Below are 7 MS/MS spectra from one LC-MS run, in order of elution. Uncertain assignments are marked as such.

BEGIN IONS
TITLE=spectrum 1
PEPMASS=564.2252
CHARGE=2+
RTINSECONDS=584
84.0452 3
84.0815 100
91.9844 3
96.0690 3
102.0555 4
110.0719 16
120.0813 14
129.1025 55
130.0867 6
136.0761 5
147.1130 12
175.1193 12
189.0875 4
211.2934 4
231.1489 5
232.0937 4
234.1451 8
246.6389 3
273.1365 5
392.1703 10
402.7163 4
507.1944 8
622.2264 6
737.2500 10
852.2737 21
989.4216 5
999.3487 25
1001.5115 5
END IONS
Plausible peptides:
- KFDDDDCNR 99%
Annotation: y1 175.1193 | y3 392.1703 | y4 507.1944 | y5 622.2264 | y6 737.2500 | y7 852.2737 | y8 999.3487 | K-NH3 immonium 84.0815 | F immonium 120.0813

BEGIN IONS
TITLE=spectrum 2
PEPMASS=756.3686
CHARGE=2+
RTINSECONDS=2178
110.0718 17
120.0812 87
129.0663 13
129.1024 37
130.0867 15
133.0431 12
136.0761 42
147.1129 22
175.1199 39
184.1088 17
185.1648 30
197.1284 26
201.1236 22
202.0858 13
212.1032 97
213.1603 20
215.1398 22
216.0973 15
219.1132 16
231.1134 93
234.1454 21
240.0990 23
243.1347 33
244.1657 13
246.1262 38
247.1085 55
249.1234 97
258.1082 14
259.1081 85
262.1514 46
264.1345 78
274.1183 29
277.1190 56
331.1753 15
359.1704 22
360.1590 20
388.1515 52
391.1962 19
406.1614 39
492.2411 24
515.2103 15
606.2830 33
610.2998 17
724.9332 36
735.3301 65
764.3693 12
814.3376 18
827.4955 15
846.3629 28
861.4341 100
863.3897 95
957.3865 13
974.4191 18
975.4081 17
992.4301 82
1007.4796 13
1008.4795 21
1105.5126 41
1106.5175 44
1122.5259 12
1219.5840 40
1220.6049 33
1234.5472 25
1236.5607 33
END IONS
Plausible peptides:
- QYPNFPSSNEISK picked at isotope +1 99%
Annotation: y1 147.1129 | y2 234.1454 | y7 764.3693 | y8 861.4341 | y9 1008.4795 | y10 1122.5259 | y11 1219.5840 | y11++ 610.2998 | y1-H2O 129.1024 | y1-NH3 130.0867 | y10-NH3 1105.5126 | b2-H2O 274.1183 | a2 264.1345 | PNF internal 359.1704 | PSSNE internal 515.2103 | F immonium 120.0812 | Y immonium 136.0761 | y10-NH3 isotope 1106.5175

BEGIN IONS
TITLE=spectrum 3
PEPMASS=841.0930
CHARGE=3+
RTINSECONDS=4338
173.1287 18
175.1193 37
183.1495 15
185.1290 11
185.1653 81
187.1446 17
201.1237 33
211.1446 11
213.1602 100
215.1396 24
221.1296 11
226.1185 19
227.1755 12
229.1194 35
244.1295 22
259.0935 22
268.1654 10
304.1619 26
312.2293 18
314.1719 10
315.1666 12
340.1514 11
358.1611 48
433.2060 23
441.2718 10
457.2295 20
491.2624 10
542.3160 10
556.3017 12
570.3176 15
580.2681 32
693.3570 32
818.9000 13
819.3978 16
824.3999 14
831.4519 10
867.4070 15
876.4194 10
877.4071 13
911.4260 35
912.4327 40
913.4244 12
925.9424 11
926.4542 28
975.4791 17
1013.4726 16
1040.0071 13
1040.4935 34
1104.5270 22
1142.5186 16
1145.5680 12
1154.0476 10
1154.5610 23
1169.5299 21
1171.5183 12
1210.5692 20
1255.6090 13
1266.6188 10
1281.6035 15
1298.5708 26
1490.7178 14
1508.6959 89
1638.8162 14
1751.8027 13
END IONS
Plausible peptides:
- VLVEEVVDKPLEEESMLFEER picked at isotope +2 99%
Annotation: y1 175.1193 | y2 304.1619 | y3 433.2060 | y4 580.2681 | y5 693.3570 | y6 824.3999 | y7 911.4260 | y9 1169.5299 | y10 1298.5708 | y12 1508.6959 | y13++ 818.9000 | y14 1751.8027 | y14++ 876.4194 | y15++ 925.9424 | y16++ 975.4791 | y17++ 1040.0071 | y18++ 1104.5270 | y19++ 1154.0476 | b2 213.1602 | b3 312.2293 | b4 441.2718 | b5 570.3176 | y14-H2O++ 867.4070 | a2 185.1653 | a5 542.3160 | PL-CO internal 183.1495 | VE-CO internal 201.1237 | PL internal 211.1446 | VE internal 229.1194 | DK internal 244.1295 | EE internal 259.0935 | VVD internal 314.1719 | VEE-H2O internal 340.1514 | VEE internal 358.1611 | VEEV internal 457.2295 | y13++ isotope 819.3978 | y7 isotope 912.4327

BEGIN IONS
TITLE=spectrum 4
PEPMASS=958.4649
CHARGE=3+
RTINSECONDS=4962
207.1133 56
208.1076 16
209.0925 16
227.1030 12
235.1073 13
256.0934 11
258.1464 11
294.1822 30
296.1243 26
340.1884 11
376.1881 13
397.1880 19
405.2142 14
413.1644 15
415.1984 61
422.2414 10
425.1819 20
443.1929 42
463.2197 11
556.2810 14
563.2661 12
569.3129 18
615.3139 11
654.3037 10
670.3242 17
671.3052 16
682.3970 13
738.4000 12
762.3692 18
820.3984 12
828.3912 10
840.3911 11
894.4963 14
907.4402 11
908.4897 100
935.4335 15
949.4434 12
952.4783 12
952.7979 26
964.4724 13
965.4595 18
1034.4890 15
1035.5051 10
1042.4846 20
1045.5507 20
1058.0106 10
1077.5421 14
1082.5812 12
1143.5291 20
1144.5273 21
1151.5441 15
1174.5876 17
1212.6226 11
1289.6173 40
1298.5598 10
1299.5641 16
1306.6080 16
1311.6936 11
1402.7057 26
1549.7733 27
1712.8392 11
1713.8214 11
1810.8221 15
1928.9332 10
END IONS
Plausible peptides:
- QPSFLDASVDTYFIDEHPELFQFK 99%
Annotation: y2 294.1822 | y3 422.2414 | y4 569.3129 | y5 682.3970 | y7 908.4897 | y8 1045.5507 | y9 1174.5876 | y10 1289.6173 | y11 1402.7057 | y12 1549.7733 | y13 1712.8392 | y14++ 907.4402 | y17++ 1058.0106 | y3-NH3 405.2142 | b2-H2O 208.1076 | b2-NH3 209.0925 | b3-NH3 296.1243 | b4-NH3 443.1929 | b5-NH3 556.2810 | b6-H2O 670.3242 | b6-NH3 671.3052 | b8-H2O 828.3912 | b10-H2O 1042.4846 | b11-H2O 1143.5291 | b11-NH3 1144.5273 | b12-H2O 1306.6080 | b16-H2O 1810.8221 | SF-CO internal 207.1133 | PE internal 227.1030 | SF internal 235.1073 | ASV internal 258.1464 | PEL internal 340.1884 | FLD internal 376.1881 | SFLD internal 463.2197 | PELFQ internal 615.3139

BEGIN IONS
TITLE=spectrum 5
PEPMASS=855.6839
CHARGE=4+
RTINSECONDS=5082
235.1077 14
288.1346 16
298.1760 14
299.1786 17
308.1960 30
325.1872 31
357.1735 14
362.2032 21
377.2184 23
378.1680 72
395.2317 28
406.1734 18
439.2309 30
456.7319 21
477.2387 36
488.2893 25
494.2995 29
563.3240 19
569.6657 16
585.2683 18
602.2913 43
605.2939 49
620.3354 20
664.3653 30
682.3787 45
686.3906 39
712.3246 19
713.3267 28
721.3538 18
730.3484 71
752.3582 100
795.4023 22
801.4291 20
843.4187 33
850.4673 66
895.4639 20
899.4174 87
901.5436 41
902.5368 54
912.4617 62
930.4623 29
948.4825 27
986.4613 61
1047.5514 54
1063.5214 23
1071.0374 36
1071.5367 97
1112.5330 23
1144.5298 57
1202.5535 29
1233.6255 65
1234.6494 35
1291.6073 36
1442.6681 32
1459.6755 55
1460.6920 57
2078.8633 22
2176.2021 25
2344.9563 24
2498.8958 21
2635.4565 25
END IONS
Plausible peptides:
- SIPVQNYQISFPPLSVSTPAFGTSFFENSQK picked at isotope +2 90%
Annotation: y3 362.2032 | y5 605.2939 | y6 752.3582 | y7 899.4174 | y8 986.4613 | y10 1144.5298 | y11 1291.6073 | y13 1459.6755 | y13++ 730.3484 | y20++ 1071.0374 | b3 298.1760 | b8 930.4623 | y13-NH3 1442.6681 | y13-H2O++ 721.3538 | b8-H2O 912.4617 | PPL internal 308.1960 | PVQ internal 325.1872 | PPLS internal 395.2317 | QNY internal 406.1734 | PVQN internal 439.2309 | PPLSV internal 494.2995 | PVQNY internal 602.2913 | y20++ isotope 1071.5367

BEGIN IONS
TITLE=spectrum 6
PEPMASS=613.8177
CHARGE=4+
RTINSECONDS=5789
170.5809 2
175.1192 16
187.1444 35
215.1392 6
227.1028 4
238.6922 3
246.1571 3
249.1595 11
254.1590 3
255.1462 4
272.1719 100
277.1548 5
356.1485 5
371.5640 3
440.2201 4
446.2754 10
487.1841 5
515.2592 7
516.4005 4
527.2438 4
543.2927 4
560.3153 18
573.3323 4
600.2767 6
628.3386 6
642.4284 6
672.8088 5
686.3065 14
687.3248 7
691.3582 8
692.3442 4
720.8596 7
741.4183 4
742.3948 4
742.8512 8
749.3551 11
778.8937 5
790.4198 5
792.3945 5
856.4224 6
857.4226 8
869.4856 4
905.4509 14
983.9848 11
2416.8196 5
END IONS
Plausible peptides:
- IYPEEMIQTGISAIDVMNSIAR picked at isotope +1 90%
Annotation: y1 175.1192 | y2 246.1571 | y4 446.2754 | y5 560.3153 | y6 691.3582 | y7 790.4198 | y8 905.4509 | b2 277.1548 | y5-NH3 543.2927 | a2 249.1595 | PEE internal 356.1485 | PEEM internal 487.1841

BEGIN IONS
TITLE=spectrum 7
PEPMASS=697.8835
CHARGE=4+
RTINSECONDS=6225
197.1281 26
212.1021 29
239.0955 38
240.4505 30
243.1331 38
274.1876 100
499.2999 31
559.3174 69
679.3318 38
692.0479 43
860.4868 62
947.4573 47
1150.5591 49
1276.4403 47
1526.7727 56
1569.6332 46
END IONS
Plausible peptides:
- KSELTSTEAIELAIEALQTSLGIDVR picked at isotope +1 60%
- none of these 40%
Annotation: y2 274.1876 | y8 860.4868 | b5 559.3174 | b9 947.4573

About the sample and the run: The peptides result from digestion with trypsin. Fragmentation technique: HCD.